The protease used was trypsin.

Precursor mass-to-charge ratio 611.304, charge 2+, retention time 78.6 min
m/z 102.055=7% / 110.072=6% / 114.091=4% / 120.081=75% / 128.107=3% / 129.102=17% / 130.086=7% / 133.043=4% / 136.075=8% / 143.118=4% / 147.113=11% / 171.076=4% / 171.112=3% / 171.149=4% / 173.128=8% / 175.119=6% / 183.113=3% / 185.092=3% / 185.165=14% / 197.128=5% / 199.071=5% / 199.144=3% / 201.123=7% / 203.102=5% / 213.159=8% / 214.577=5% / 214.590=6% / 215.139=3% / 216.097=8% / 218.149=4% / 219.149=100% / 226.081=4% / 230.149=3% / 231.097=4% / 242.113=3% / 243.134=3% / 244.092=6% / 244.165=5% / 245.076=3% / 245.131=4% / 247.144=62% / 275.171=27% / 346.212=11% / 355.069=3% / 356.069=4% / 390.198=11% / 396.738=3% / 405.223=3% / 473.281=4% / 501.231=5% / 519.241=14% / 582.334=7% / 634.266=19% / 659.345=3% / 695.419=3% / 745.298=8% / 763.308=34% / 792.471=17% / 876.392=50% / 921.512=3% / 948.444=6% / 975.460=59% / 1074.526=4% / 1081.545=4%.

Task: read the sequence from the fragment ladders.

For the precursor at m/z 611.304 in charge state 2+, the neutral mass is 1220.593 Da.

The y series is read from the C-terminus and starts from water plus a proton (19.018):
y1 147.113: +128.095 = K
y2 218.149: +71.036 = A
y3 275.171: +57.022 = G
y4 390.198: +115.027 = D
y5 519.241: +129.043 = E
y6 634.266: +115.025 = D
y7 763.308: +129.042 = E
y8 876.392: +113.084 = L/I
y9 975.460: +99.068 = V
y10 1074.526: +99.066 = V
From the last y ion to the whole peptide (MH+): 147.07 = F

b-ion ladder, read starting at the N-terminus, from a single proton (1.007):
b2 247.144: +246.137 = possibly F + V (order not shown)
b3 346.212: +99.068 = V

The peptide in the match is FVVLEDEDGAK, at 1220.592 Da by calculation. These steps cannot tell L from I.

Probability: 99%
Assignments: 147.11 (y1 +K), 218.15 (y2 +A), 275.17 (y3 +G), 390.20 (y4 +D), 519.24 (y5 +E), 634.27 (y6 +D), 763.31 (y7 +E), 876.39 (y8 +L), 975.46 (y9 +V), 1074.53 (y10 +V), 247.14 (b2 +FV), 346.21 (b3 +V), 129.10 (y1-H2O), 130.09 (y1-NH3), 201.12 (y2-NH3), 501.23 (y5-H2O), 745.30 (y7-H2O), 219.15 (a2), 171.15 (int VV-CO), 185.17 (int VL-CO), 199.14 (int VV), 213.16 (int VL), 215.14 (int LE-CO), 243.13 (int LE), 244.09 (int DGA), 245.08 (int ED), 102.06 (immonium E), 120.08 (immonium F)